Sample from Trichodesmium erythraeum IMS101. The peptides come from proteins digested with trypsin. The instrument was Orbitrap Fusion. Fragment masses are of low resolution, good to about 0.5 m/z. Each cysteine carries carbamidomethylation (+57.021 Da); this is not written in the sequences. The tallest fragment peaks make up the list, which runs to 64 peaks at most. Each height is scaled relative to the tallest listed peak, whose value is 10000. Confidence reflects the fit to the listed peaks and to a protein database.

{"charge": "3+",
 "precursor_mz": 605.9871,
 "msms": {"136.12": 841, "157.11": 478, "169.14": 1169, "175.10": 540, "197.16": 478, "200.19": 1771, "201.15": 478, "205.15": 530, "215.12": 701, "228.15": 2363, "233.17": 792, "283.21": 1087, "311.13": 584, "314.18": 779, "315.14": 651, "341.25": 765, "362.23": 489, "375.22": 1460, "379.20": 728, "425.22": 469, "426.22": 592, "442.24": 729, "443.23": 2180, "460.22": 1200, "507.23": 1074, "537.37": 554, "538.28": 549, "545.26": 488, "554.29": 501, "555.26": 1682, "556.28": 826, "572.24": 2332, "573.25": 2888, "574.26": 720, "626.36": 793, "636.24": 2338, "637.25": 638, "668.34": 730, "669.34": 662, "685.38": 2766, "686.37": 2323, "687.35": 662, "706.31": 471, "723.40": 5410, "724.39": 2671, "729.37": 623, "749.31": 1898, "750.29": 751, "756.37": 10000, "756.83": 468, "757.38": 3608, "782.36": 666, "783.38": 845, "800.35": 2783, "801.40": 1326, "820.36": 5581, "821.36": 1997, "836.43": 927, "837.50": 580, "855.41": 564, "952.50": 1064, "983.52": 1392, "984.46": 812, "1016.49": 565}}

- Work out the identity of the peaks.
  820.36 is y7; 573.25 is b5; 800.35 is b7; 636.24 is y5; 443.23 is b4-NH3; 749.31 is y6; 555.26 is b5-H2O; 375.22 is y6²⁺; 801.40 is b7 13C; 460.22 is b4 or y8²⁺; 507.23 is y4; 783.38 is b7-NH3 or y14-H2O²⁺; 233.17 is b2; 314.18 is b3-H2O; 750.29 is y6 13C; 668.34 is b6-H2O; 442.24 is b4-H2O; 379.20 is y3; 574.26 is b5 13C; 215.12 is b2-H2O; 782.36 is b7-H2O; 637.25 is y5 13C; 1016.49 is y9; 175.10 is y1; 205.15 is a2; 545.26 is a5; 157.11 is y1-H2O

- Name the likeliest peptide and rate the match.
  MTVQLINPVAIEQGM(+15.99)R
Confidence: very high
Next best: none found

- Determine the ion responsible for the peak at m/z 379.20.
  You are looking at y3 at m/z 379.20, which corresponds to the last 3 residues (GMR), charge 1+.

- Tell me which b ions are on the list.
  b2, b5 and b7.